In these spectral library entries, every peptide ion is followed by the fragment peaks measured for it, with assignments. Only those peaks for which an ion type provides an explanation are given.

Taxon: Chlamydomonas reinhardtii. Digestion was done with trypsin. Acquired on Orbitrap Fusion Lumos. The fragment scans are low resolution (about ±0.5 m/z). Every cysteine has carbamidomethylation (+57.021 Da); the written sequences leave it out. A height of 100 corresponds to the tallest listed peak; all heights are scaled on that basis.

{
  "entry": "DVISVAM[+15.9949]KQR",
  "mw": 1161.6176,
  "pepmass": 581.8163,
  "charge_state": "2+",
  "peaks": [[175.17, 11, "y1"], [187.19, 100, "a2"], [215.15, 73, "b2"], [303.22, 9, "y2"], [325.20, 8, "y5²⁺"], [328.25, 13, "b3"], [374.74, 8, "y6²⁺"], [397.24, 22, "b4-H2O"], [415.26, 9, "b4"], [418.25, 28, "y7²⁺"], [431.28, 11, "y3"], [474.76, 22, "y8²⁺"], [514.34, 16, "b5"], [578.33, 13, "y4"], [585.34, 51, "b6"], [586.40, 15, "b6 isotope"], [649.41, 50, "y5"], [650.39, 14, "y5 isotope"], [748.46, 26, "y6"], [749.48, 9, "y6 isotope"], [835.55, 95, "y7"], [836.54, 36, "y7 isotope"], [948.55, 23, "y8"], [949.58, 10, "y8 isotope"]]
}
Probability: 0.99

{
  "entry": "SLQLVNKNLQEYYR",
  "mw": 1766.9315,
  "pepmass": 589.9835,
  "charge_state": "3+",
  "peaks": [[173.15, 100, "a2"], [175.14, 13, "y1"], [201.15, 19, "b2"], [329.23, 17, "b3"], [338.21, 9, "y2"], [501.31, 27, "y3"], [502.34, 9, "y3 isotope"], [557.33, 12, "y8²⁺"], [614.34, 16, "y9²⁺"], [630.31, 42, "y4"], [631.33, 15, "y4 isotope"], [663.89, 9, "y10²⁺"], [741.35, 11, "y5-NH3"], [758.46, 50, "y5"], [759.45, 19, "y5 isotope"], [775.43, 8, "y12-H2O²⁺"], [871.49, 40, "y6"], [872.49, 19, "y6 isotope"], [968.54, 11, "y7-NH3"], [985.57, 56, "y7"], [986.59, 29, "y7 isotope"], [1113.66, 14, "y8"], [1114.69, 9, "y8 isotope"], [1227.71, 19, "y9"], [1228.73, 13, "y9 isotope"], [1326.77, 8, "y10"]]
}
Probability: 0.99

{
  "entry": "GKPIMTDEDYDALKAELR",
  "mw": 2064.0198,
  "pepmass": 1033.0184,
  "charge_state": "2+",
  "peaks": [[158.10, 14, "y1-NH3 or a2"], [186.21, 28, "b2"], [266.15, 18, "b3-NH3"], [288.17, 28, "y2"], [488.27, 39, "y4"], [600.34, 19, "a6"], [616.46, 16, "y5"], [711.43, 14, "y6-H2O"], [800.58, 100, "y7"], [801.62, 37, "y7 isotope"], [1078.69, 37, "y9"], [1079.65, 30, "y9 isotope"], [1193.65, 36, "y10"], [1194.75, 18, "y10 isotope"], [1538.89, 52, "y13"], [1539.89, 18, "y13 isotope"], [1669.85, 39, "y14"]]
}
Probability: 0.99

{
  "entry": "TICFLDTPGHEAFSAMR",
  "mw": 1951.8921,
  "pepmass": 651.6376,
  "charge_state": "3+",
  "peaks": [[175.13, 7, "y1"], [187.12, 100, "a2"], [215.19, 11, "b2"], [375.23, 6, "b3"], [464.27, 9, "y4"], [474.81, 15, "y8²⁺ or b8²⁺"], [551.77, 25, "y10²⁺"], [602.31, 17, "y11²⁺"], [611.30, 10, "y5"], [682.39, 25, "y6"], [683.34, 9, "y6 isotope"], [716.38, 8, "y13²⁺"], [811.43, 34, "y7"], [812.44, 15, "y7 isotope"], [948.53, 8, "y8 or b8"], [1005.56, 15, "y9 or b9"], [1102.59, 57, "y10"], [1103.58, 35, "y10 isotope"], [1203.61, 10, "y11"], [1204.67, 7, "y11 isotope"], [1318.65, 13, "y12"], [1319.64, 9, "y12 isotope"]]
}
Probability: 0.99